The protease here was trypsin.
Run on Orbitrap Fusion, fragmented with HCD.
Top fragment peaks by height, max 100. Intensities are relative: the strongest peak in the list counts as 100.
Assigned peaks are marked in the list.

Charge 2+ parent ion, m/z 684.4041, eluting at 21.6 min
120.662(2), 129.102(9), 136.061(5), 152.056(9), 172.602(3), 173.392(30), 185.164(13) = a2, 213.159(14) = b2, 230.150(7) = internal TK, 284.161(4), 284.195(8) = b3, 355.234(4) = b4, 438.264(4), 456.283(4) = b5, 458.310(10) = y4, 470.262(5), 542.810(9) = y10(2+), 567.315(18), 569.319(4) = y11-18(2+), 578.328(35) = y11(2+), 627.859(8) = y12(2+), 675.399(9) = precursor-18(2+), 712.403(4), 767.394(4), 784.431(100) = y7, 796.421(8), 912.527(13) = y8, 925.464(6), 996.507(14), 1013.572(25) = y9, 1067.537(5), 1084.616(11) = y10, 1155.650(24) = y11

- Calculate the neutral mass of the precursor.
  1366.794 Da, where the mass equals 2 times (m/z − 1.00728).

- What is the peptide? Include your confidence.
  LVAATKPNDIVAR
Confidence: firm, 99%
Probable second peptide in the scan: TSIAAEASAPPPEK (2+, m/z 684.85): 470.262 (y4), 567.315 (y5), 796.421 (y8), 925.464 (y9), 996.507 (b11), 1067.537 (y11)